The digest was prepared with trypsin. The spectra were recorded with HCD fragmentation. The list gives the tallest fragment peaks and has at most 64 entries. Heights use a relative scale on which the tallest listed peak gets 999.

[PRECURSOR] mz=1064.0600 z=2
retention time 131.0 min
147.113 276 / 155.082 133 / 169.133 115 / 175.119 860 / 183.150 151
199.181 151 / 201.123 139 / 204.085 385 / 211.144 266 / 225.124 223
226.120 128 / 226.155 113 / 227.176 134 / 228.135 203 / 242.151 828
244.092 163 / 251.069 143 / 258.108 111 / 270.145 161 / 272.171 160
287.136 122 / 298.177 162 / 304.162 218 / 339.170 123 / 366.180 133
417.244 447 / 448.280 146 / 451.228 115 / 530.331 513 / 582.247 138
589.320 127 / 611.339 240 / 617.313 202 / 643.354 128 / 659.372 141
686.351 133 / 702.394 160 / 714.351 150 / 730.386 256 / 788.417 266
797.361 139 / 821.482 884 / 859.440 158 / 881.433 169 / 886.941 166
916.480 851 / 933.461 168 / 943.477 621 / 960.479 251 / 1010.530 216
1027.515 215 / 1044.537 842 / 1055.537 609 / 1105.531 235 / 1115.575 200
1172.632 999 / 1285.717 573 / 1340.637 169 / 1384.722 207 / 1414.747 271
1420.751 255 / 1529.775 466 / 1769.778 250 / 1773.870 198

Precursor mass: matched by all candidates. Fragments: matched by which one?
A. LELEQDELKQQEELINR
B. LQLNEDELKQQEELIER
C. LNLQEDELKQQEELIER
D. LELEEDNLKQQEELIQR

Candidate B, LQLNEDELKQQEELIER. Matching the b and y ions to the spectrum gives 1 for A, 16 for B, 14 for C and 1 for D.

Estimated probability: 90%
Ions assigned:
| m/z | ion |
|---|---|
| 1172.632 | y9 |
| 175.119 | y1 |
| 916.480 | y7 |
| 1044.537 | y8 |
| 242.151 | b2 |
| 943.477 | y15++ |
| 1055.537 | parent-NH3++ |
| 1285.717 | y10 |
| 530.331 | y4 |
| 1529.775 | y12 |
| 417.244 | y3 |
| 1414.747 | y11 |
| 788.417 | y6 |
| 225.124 | b2-NH3 |
| 304.162 | y2 |
| 1027.515 | y8-NH3 |
| 228.135 | int. LN |
| 886.941 | y14++ |
| 244.092 | int. NE |
| 199.181 | int. LI-CO |
| 659.372 | y5 |
| 227.176 | int. LI |
| 643.354 | y10++ |
| 287.136 | y2-NH3 |
| 258.108 | int. QE |